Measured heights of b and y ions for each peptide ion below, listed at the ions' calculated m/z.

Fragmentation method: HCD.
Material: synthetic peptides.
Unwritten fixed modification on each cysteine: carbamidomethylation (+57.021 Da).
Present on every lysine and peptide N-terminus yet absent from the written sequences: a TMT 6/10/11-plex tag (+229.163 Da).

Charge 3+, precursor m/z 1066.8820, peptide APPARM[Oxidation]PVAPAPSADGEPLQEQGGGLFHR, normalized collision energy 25
175.119	42	y1
301.207	83	b1
568.826	21	b9^2
652.871	21	b11^2
669.849	83	y12^2
762.881	42	y14^2
837.945	250	b15^2
871.453	21	y8
930.977	125	b17^2
947.956	42	y18^2
1000.496	21	y9
1032.001	42	y20^2
1067.519	999	y21^2
1136.645	21	b9
1164.596	21	b21^2
1304.735	21	b11
1338.691	62	y12
1449.719	83	y28^2
1512.764	21	b28^2
1524.755	83	y14

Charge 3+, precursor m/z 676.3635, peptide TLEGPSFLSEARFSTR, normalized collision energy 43
175.119	999	y1
276.167	130	y2
331.218	629	b1
333.688	40	y5^2
363.199	160	y3
369.206	619	y6^2
433.728	40	y7^2
444.302	370	b2
477.244	40	y8^2
510.267	260	y4
533.786	40	y9^2
573.345	450	b3
607.320	40	y10^2
630.366	609	b4
650.836	10	y11^2
666.368	20	y5
699.362	70	y12^2
727.419	30	b5
727.873	250	y13^2
737.405	40	y6
759.412	10	b12^2
792.394	60	y14^2
814.451	280	b6
848.936	60	y15^2
866.448	10	y7
876.462	20	b14^2
926.986	50	b15^2
953.480	20	y8
961.519	90	b7
1066.564	10	y9
1074.603	10	b8

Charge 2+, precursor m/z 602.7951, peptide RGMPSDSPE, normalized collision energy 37
148.060	20	y1
245.113	519	y2
332.145	50	y3
336.197	10	b4^2
379.713	30	b5^2
386.271	30	b1
437.226	999	b6^2
480.742	160	b7^2
529.269	50	b8^2
574.333	50	b3
631.257	20	y6
758.418	20	b5
873.445	300	b6
960.477	100	b7

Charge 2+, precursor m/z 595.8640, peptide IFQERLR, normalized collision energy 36
175.119	999	y1
288.203	444	y2
343.254	888	b1
444.304	555	y3
452.266	555	b5^2
490.323	444	b2
508.808	222	b6^2
573.347	222	y4
618.381	555	b3
701.405	111	y5
747.424	777	b4
848.474	777	y6
903.525	333	b5

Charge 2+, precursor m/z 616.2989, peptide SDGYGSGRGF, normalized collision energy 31
166.086	90	y1
223.108	170	y2
317.202	90	b1
379.209	20	y3
432.229	709	b2
436.230	30	y4
489.251	90	b3
505.249	599	b8^2
523.262	30	y5
533.759	130	b9^2
580.284	100	y6
652.314	210	b4
709.335	210	b5
743.347	40	y7
796.367	180	b6
800.369	999	y8
853.389	160	b7
915.396	130	y9